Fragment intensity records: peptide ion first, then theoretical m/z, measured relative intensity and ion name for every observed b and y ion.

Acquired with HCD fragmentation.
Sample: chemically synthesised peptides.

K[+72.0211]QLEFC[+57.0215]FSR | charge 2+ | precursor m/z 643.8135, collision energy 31
> m/z: 175.119, RelativeIntensity: 149, annotation: y1
> m/z: 329.182, RelativeIntensity: 1000, annotation: b2
> m/z: 409.219, RelativeIntensity: 62, annotation: y3
> m/z: 442.266, RelativeIntensity: 127, annotation: b3
> m/z: 1025.476, RelativeIntensity: 4, annotation: b7

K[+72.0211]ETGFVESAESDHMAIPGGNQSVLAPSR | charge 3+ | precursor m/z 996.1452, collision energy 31
> m/z: 175.119, RelativeIntensity: 298, annotation: y1
> m/z: 330.166, RelativeIntensity: 312, annotation: b2
> m/z: 359.204, RelativeIntensity: 326, annotation: y3
> m/z: 365.216, RelativeIntensity: 27, annotation: y7²⁺
> m/z: 430.241, RelativeIntensity: 119, annotation: y4
> m/z: 431.214, RelativeIntensity: 277, annotation: b3
> m/z: 432.211, RelativeIntensity: 83, annotation: b7²⁺
> m/z: 488.235, RelativeIntensity: 67, annotation: b4
> m/z: 511.245, RelativeIntensity: 26, annotation: b9²⁺
> m/z: 543.325, RelativeIntensity: 79, annotation: y5
> m/z: 591.815, RelativeIntensity: 58, annotation: y12²⁺
> m/z: 619.283, RelativeIntensity: 42, annotation: b11²⁺
> m/z: 635.304, RelativeIntensity: 65, annotation: b5
> m/z: 729.425, RelativeIntensity: 93, annotation: y7
> m/z: 734.372, RelativeIntensity: 57, annotation: b6
> m/z: 745.326, RelativeIntensity: 17, annotation: b13²⁺
> m/z: 817.925, RelativeIntensity: 72, annotation: y16²⁺
> m/z: 846.365, RelativeIntensity: 66, annotation: b15²⁺
> m/z: 857.484, RelativeIntensity: 4, annotation: y8
> m/z: 863.415, RelativeIntensity: 92, annotation: b7
> m/z: 875.439, RelativeIntensity: 20, annotation: y17²⁺
> m/z: 983.476, RelativeIntensity: 52, annotation: y19²⁺
> m/z: 1028.548, RelativeIntensity: 51, annotation: y10
> m/z: 1062.511, RelativeIntensity: 69, annotation: y21²⁺
> m/z: 1085.570, RelativeIntensity: 101, annotation: y11
> m/z: 1127.032, RelativeIntensity: 10, annotation: y22²⁺
> m/z: 1129.505, RelativeIntensity: 9, annotation: b21²⁺
> m/z: 1150.526, RelativeIntensity: 28, annotation: b10
> m/z: 1176.566, RelativeIntensity: 54, annotation: y23²⁺
> m/z: 1182.623, RelativeIntensity: 1000, annotation: y12
> m/z: 1278.611, RelativeIntensity: 151, annotation: y25²⁺
> m/z: 1279.097, RelativeIntensity: 101, annotation: b24²⁺
> m/z: 1295.707, RelativeIntensity: 65, annotation: y13
> m/z: 1329.135, RelativeIntensity: 68, annotation: y26²⁺
> m/z: 1352.585, RelativeIntensity: 27, annotation: b12
> m/z: 1366.744, RelativeIntensity: 45, annotation: y14
> m/z: 1393.656, RelativeIntensity: 36, annotation: y27²⁺
> m/z: 1489.644, RelativeIntensity: 21, annotation: b13
> m/z: 1497.784, RelativeIntensity: 54, annotation: y15
> m/z: 1804.806, RelativeIntensity: 23, annotation: b16
> m/z: 1901.859, RelativeIntensity: 7, annotation: b17

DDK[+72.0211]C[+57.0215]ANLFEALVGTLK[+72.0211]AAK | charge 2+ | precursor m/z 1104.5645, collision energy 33
> m/z: 147.113, RelativeIntensity: 129, annotation: y1
> m/z: 218.150, RelativeIntensity: 327, annotation: y2
> m/z: 231.061, RelativeIntensity: 47, annotation: b2
> m/z: 289.187, RelativeIntensity: 399, annotation: y3
> m/z: 431.177, RelativeIntensity: 1000, annotation: b3
> m/z: 489.303, RelativeIntensity: 553, annotation: y4
> m/z: 602.387, RelativeIntensity: 250, annotation: y5
> m/z: 660.382, RelativeIntensity: 12, annotation: y12²⁺
> m/z: 703.435, RelativeIntensity: 151, annotation: y6
> m/z: 760.456, RelativeIntensity: 827, annotation: y7
> m/z: 859.525, RelativeIntensity: 378, annotation: y8
> m/z: 972.609, RelativeIntensity: 226, annotation: y9
> m/z: 1043.646, RelativeIntensity: 267, annotation: y10
> m/z: 1172.688, RelativeIntensity: 245, annotation: y11
> m/z: 1319.757, RelativeIntensity: 330, annotation: y12
> m/z: 1432.841, RelativeIntensity: 109, annotation: y13
> m/z: 1546.884, RelativeIntensity: 70, annotation: y14
> m/z: 1617.921, RelativeIntensity: 47, annotation: y15

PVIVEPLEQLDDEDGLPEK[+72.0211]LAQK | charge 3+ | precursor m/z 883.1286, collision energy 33
> m/z: 147.113, RelativeIntensity: 153, annotation: y1
> m/z: 197.128, RelativeIntensity: 249, annotation: b2
> m/z: 310.213, RelativeIntensity: 255, annotation: b3
> m/z: 346.208, RelativeIntensity: 115, annotation: y3
> m/z: 409.281, RelativeIntensity: 69, annotation: b4
> m/z: 443.256, RelativeIntensity: 467, annotation: y7²⁺
> m/z: 538.324, RelativeIntensity: 293, annotation: b5
> m/z: 659.409, RelativeIntensity: 168, annotation: y5
> m/z: 748.460, RelativeIntensity: 108, annotation: b7
> m/z: 788.451, RelativeIntensity: 104, annotation: y6
> m/z: 877.503, RelativeIntensity: 80, annotation: b8
> m/z: 885.504, RelativeIntensity: 1000, annotation: y7
> m/z: 1005.562, RelativeIntensity: 117, annotation: b9
> m/z: 1055.609, RelativeIntensity: 97, annotation: y9
> m/z: 1233.672, RelativeIntensity: 101, annotation: b11
> m/z: 1529.733, RelativeIntensity: 79, annotation: y13

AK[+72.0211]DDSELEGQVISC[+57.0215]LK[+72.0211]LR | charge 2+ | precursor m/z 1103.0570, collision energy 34
> m/z: 175.119, RelativeIntensity: 1000, annotation: y1
> m/z: 272.160, RelativeIntensity: 654, annotation: b2
> m/z: 288.203, RelativeIntensity: 406, annotation: y2
> m/z: 387.187, RelativeIntensity: 567, annotation: b3
> m/z: 488.319, RelativeIntensity: 227, annotation: y3
> m/z: 502.214, RelativeIntensity: 339, annotation: b4
> m/z: 601.403, RelativeIntensity: 234, annotation: y4
> m/z: 831.373, RelativeIntensity: 173, annotation: b7
> m/z: 1017.437, RelativeIntensity: 139, annotation: b9
> m/z: 1245.698, RelativeIntensity: 277, annotation: y10

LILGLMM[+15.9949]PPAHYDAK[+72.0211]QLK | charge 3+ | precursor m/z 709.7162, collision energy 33
> m/z: 147.113, RelativeIntensity: 76, annotation: y1
> m/z: 227.175, RelativeIntensity: 563, annotation: b2
> m/z: 260.197, RelativeIntensity: 101, annotation: y2
> m/z: 340.259, RelativeIntensity: 19, annotation: b3
> m/z: 388.255, RelativeIntensity: 33, annotation: y3
> m/z: 397.281, RelativeIntensity: 59, annotation: b4
> m/z: 537.783, RelativeIntensity: 35, annotation: y8²⁺
> m/z: 573.301, RelativeIntensity: 15, annotation: y9²⁺
> m/z: 588.372, RelativeIntensity: 30, annotation: y4
> m/z: 621.828, RelativeIntensity: 132, annotation: y10²⁺
> m/z: 659.409, RelativeIntensity: 129, annotation: y5
> m/z: 670.354, RelativeIntensity: 1000, annotation: y11²⁺
> m/z: 734.870, RelativeIntensity: 12, annotation: b13²⁺
> m/z: 743.872, RelativeIntensity: 197, annotation: y12²⁺
> m/z: 774.436, RelativeIntensity: 71, annotation: y6
> m/z: 809.392, RelativeIntensity: 87, annotation: y13²⁺
> m/z: 865.934, RelativeIntensity: 41, annotation: y14²⁺
> m/z: 894.445, RelativeIntensity: 203, annotation: y15²⁺
> m/z: 937.499, RelativeIntensity: 130, annotation: y7
> m/z: 950.987, RelativeIntensity: 142, annotation: y16²⁺
> m/z: 1007.529, RelativeIntensity: 8, annotation: y17²⁺
> m/z: 1074.558, RelativeIntensity: 116, annotation: y8
> m/z: 1145.595, RelativeIntensity: 70, annotation: y9
> m/z: 1242.648, RelativeIntensity: 246, annotation: y10
> m/z: 1339.700, RelativeIntensity: 895, annotation: y11
> m/z: 1486.736, RelativeIntensity: 43, annotation: y12

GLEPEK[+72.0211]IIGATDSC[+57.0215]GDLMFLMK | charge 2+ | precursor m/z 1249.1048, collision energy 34
> m/z: 147.113, RelativeIntensity: 333, annotation: y1
> m/z: 171.113, RelativeIntensity: 501, annotation: b2
> m/z: 278.153, RelativeIntensity: 633, annotation: y2
> m/z: 300.155, RelativeIntensity: 206, annotation: b3
> m/z: 391.237, RelativeIntensity: 461, annotation: y3
> m/z: 397.208, RelativeIntensity: 108, annotation: b4
> m/z: 526.251, RelativeIntensity: 158, annotation: b5
> m/z: 538.306, RelativeIntensity: 864, annotation: y4
> m/z: 669.346, RelativeIntensity: 888, annotation: y5
> m/z: 726.367, RelativeIntensity: 745, annotation: b6
> m/z: 782.430, RelativeIntensity: 1000, annotation: y6
> m/z: 839.451, RelativeIntensity: 642, annotation: b7
> m/z: 897.457, RelativeIntensity: 175, annotation: y7
> m/z: 952.535, RelativeIntensity: 129, annotation: b8
> m/z: 954.479, RelativeIntensity: 270, annotation: y8
> m/z: 1545.675, RelativeIntensity: 408, annotation: y14
> m/z: 1715.779, RelativeIntensity: 970, annotation: b16
> m/z: 1828.863, RelativeIntensity: 311, annotation: b17

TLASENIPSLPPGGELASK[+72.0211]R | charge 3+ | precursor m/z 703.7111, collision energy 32
> m/z: 175.119, RelativeIntensity: 253, annotation: y1
> m/z: 215.139, RelativeIntensity: 105, annotation: b2
> m/z: 286.176, RelativeIntensity: 13, annotation: b3
> m/z: 373.208, RelativeIntensity: 60, annotation: b4
> m/z: 445.241, RelativeIntensity: 23, annotation: y8²⁺
> m/z: 462.267, RelativeIntensity: 85, annotation: y3
> m/z: 493.767, RelativeIntensity: 294, annotation: y9²⁺
> m/z: 533.304, RelativeIntensity: 58, annotation: y4
> m/z: 542.293, RelativeIntensity: 1000, annotation: y10²⁺
> m/z: 616.294, RelativeIntensity: 121, annotation: b6
> m/z: 646.388, RelativeIntensity: 96, annotation: y5
> m/z: 690.878, RelativeIntensity: 30, annotation: y13²⁺
> m/z: 729.378, RelativeIntensity: 196, annotation: b7
> m/z: 775.431, RelativeIntensity: 60, annotation: y6
> m/z: 826.430, RelativeIntensity: 57, annotation: b8
> m/z: 832.452, RelativeIntensity: 153, annotation: y7
> m/z: 889.474, RelativeIntensity: 80, annotation: y8
> m/z: 986.527, RelativeIntensity: 267, annotation: y9
> m/z: 1026.547, RelativeIntensity: 59, annotation: b10
> m/z: 1083.579, RelativeIntensity: 176, annotation: y10
> m/z: 1283.695, RelativeIntensity: 69, annotation: y12
> m/z: 1380.748, RelativeIntensity: 34, annotation: y13

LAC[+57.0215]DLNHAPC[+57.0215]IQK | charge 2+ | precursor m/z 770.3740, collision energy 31
> m/z: 147.113, RelativeIntensity: 634, annotation: y1
> m/z: 185.128, RelativeIntensity: 262, annotation: b2
> m/z: 275.171, RelativeIntensity: 300, annotation: y2
> m/z: 345.159, RelativeIntensity: 351, annotation: b3
> m/z: 388.255, RelativeIntensity: 167, annotation: y3
> m/z: 427.221, RelativeIntensity: 76, annotation: y7²⁺
> m/z: 460.186, RelativeIntensity: 369, annotation: b4
> m/z: 484.243, RelativeIntensity: 141, annotation: y8²⁺
> m/z: 496.735, RelativeIntensity: 30, annotation: b9²⁺
> m/z: 540.785, RelativeIntensity: 127, annotation: y9²⁺
> m/z: 548.286, RelativeIntensity: 183, annotation: y4
> m/z: 573.270, RelativeIntensity: 127, annotation: b5
> m/z: 576.750, RelativeIntensity: 99, annotation: b10²⁺
> m/z: 598.298, RelativeIntensity: 150, annotation: y10²⁺
> m/z: 645.339, RelativeIntensity: 1000, annotation: y5
> m/z: 678.313, RelativeIntensity: 346, annotation: y11²⁺
> m/z: 687.313, RelativeIntensity: 97, annotation: b6
> m/z: 697.321, RelativeIntensity: 6, annotation: b12²⁺
> m/z: 713.832, RelativeIntensity: 228, annotation: y12²⁺
> m/z: 716.376, RelativeIntensity: 546, annotation: y6
> m/z: 824.372, RelativeIntensity: 457, annotation: b7
> m/z: 853.435, RelativeIntensity: 421, annotation: y7
> m/z: 895.409, RelativeIntensity: 520, annotation: b8
> m/z: 967.478, RelativeIntensity: 435, annotation: y8
> m/z: 992.462, RelativeIntensity: 48, annotation: b9
> m/z: 1080.562, RelativeIntensity: 130, annotation: y9
> m/z: 1152.492, RelativeIntensity: 249, annotation: b10
> m/z: 1265.577, RelativeIntensity: 220, annotation: b11
> m/z: 1355.620, RelativeIntensity: 31, annotation: y11
> m/z: 1393.635, RelativeIntensity: 74, annotation: b12
> m/z: 1426.657, RelativeIntensity: 5, annotation: y12

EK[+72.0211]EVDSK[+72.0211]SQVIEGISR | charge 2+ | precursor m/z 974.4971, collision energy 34
> m/z: 175.119, RelativeIntensity: 632, annotation: y1
> m/z: 262.151, RelativeIntensity: 325, annotation: y2
> m/z: 330.166, RelativeIntensity: 517, annotation: b2
> m/z: 432.257, RelativeIntensity: 733, annotation: y4
> m/z: 459.209, RelativeIntensity: 508, annotation: b3
> m/z: 561.299, RelativeIntensity: 604, annotation: y5
> m/z: 674.383, RelativeIntensity: 575, annotation: y6
> m/z: 773.452, RelativeIntensity: 310, annotation: y7
> m/z: 901.510, RelativeIntensity: 118, annotation: y8
> m/z: 988.542, RelativeIntensity: 888, annotation: y9
> m/z: 1188.658, RelativeIntensity: 362, annotation: y10
> m/z: 1275.690, RelativeIntensity: 712, annotation: y11
> m/z: 1390.717, RelativeIntensity: 1000, annotation: y12
> m/z: 1489.786, RelativeIntensity: 342, annotation: y13
> m/z: 1618.828, RelativeIntensity: 382, annotation: y14